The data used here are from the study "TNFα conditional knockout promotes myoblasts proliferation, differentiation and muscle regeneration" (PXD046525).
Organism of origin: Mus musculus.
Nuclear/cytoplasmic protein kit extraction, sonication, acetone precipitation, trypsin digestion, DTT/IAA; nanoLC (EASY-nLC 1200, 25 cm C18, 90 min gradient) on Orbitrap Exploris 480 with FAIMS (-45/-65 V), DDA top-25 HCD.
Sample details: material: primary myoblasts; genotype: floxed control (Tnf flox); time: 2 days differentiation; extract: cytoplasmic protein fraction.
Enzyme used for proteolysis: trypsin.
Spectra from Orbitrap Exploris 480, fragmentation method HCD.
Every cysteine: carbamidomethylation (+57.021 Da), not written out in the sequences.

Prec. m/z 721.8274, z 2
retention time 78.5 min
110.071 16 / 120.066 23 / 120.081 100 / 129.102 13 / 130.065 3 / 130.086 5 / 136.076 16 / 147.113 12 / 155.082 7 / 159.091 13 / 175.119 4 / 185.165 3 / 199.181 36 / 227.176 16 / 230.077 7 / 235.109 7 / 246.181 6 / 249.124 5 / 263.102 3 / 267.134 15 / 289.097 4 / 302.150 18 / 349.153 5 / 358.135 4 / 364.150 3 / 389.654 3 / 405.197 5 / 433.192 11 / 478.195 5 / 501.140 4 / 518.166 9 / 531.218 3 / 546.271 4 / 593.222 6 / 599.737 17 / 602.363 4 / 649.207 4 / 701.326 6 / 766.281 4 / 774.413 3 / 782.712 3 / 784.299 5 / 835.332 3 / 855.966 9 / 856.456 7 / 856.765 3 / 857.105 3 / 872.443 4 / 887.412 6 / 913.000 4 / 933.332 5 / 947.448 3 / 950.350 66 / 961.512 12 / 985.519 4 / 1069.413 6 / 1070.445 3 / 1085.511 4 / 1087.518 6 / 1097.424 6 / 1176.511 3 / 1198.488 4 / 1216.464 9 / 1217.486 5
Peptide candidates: {"IIPGFMCQGGDFT": "likely"}
Neutral mass: 1441.640 Da
Explained peaks: y1 at 120.066, immonium F at 120.081, a2 at 199.181, b2 at 227.176, int(GGD) at 230.077, y2-H2O at 249.124, y2 at 267.134, int(PGF) at 302.150, int(QGGD) at 358.135, y3-H2O at 364.150, int(PGFM) at 433.192, y5-H2O at 478.195, int(PGFMC) at 593.222, y7-H2O at 766.281, y7 at 784.299, b8 at 947.448, b11 at 1176.511, y11 at 1216.464